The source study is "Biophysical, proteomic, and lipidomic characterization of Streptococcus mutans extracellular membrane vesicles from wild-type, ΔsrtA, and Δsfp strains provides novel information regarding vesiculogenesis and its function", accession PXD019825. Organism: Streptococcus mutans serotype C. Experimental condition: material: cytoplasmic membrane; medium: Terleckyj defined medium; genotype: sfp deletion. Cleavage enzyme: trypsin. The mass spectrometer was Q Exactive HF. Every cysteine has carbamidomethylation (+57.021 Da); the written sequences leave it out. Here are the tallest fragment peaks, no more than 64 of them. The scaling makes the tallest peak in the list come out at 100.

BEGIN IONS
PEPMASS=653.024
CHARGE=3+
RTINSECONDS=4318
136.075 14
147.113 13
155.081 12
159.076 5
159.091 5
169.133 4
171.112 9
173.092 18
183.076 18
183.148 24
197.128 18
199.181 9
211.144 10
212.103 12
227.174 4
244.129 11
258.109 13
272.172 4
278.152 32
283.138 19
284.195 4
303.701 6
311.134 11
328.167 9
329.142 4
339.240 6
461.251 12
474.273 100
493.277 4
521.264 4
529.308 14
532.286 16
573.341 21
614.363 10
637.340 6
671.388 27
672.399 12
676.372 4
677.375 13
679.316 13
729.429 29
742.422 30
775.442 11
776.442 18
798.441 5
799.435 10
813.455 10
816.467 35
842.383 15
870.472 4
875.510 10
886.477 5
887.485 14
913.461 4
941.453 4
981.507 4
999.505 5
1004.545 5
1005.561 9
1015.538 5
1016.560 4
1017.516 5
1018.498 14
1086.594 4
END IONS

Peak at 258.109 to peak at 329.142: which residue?
Taking the difference yields 71.033, in agreement with alanine (A), residue mass 71.037.

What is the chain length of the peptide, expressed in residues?
A total of 21 residues.

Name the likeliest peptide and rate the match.
EAGAPIKGFAGAASGVVPVMK
Match probability: 0.99

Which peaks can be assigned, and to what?
y1 147.113, AS internal 159.076, VP-CO internal 169.133, a2 173.092, b2-H2O 183.076, PI-CO internal 183.148, VP internal 197.128, PI internal 211.144, SGV internal 244.129, b3 258.109, y2 278.152, b4-H2O 311.134, PVM internal 328.167, b4 329.142, PIK internal 339.240, y4 474.273, b6-H2O 521.264, y5 573.341, PIKGFA internal 614.363, y14-NH3 2+ 637.340, y6 672.399, y7 729.429, y8-H2O 798.441, y8-NH3 799.435, y8 816.467, y9-NH3 870.472, b11-H2O 981.507, y12 1086.594

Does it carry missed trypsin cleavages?
missed=1; after K7.

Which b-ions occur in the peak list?
b3 and b4.

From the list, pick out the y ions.
y1, y2, y4, y5, y6, y7, y8 and y12.

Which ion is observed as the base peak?
The peak at m/z 474.273 is the ion y4, which here means the last 4 residues (PVMK), charge 1+.